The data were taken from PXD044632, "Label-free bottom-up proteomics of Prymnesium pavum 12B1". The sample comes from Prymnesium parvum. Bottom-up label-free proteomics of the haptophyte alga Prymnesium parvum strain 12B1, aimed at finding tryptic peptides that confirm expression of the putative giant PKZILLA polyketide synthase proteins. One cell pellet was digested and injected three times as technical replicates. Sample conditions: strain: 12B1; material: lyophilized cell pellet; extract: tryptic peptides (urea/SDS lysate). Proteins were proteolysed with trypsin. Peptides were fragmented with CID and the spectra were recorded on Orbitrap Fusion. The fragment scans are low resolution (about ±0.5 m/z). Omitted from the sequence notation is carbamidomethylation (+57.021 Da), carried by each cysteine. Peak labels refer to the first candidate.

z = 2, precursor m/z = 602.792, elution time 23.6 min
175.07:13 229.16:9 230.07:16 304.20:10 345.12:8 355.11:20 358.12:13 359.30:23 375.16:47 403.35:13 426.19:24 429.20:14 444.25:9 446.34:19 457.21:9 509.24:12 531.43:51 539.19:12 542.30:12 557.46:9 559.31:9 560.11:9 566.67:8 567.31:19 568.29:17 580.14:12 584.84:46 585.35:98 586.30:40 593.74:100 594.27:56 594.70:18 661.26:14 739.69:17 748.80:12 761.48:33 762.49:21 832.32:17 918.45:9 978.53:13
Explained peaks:
y1 +R: 175.07
y2 +E: 304.20
y3 +A: 375.16
y5 +GV: 531.43
y7 +TE: 761.48
y8 +A: 832.32
b5: 444.25
y3-NH3: 358.12
y4-NH3: 457.21
b4-H2O: 355.11
b5-H2O: 426.19
a4: 345.12
precursor-H2O^2: 593.74
y7 isotope: 762.49
Best hit: ETAAATEGVAER
Match confidence: 99%
Other contenders: nothing close
Formula: C48H81N15O21; Calculated monoisotopic mass: 1203.5731 Da; Matched intensity: 41%; Backbone bonds with an ion: 6 of 11; From protein: nicotinamidase (AB1Y20_008274, A0AB34IUE4); Organism: Prymnesium parvum; Stretches of unproven order: E1-A4, T6-E7, G8-V9